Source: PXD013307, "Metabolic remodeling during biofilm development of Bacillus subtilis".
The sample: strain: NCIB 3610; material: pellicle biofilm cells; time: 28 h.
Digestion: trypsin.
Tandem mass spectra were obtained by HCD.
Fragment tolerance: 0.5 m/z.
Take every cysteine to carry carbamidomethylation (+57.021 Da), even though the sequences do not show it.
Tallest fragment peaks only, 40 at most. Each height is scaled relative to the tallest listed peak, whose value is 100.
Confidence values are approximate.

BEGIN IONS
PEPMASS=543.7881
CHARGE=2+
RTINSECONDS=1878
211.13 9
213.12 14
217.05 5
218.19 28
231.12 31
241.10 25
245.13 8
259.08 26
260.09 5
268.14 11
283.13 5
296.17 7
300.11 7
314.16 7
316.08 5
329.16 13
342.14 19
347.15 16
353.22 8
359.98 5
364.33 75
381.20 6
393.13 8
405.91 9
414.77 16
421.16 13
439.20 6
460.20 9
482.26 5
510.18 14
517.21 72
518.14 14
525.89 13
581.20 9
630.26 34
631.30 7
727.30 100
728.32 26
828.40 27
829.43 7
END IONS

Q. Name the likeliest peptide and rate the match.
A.
#1 EETPLGLEAK - firm

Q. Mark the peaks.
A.
- 218.19: y2
- 231.12: a2
- 241.10: b2-H2O
- 259.08: b2 or y5++
- 329.16: y3-H2O
- 342.14: b3-H2O
- 347.15: y3
- 359.98: b3
- 364.33: y7++
- 414.77: y8++
- 439.20: b4-H2O
- 460.20: y4
- 517.21: y5
- 518.14: y5 iso1
- 630.26: y6
- 631.30: y6 iso1
- 727.30: y7
- 728.32: y7 iso1
- 828.40: y8
- 829.43: y8 iso1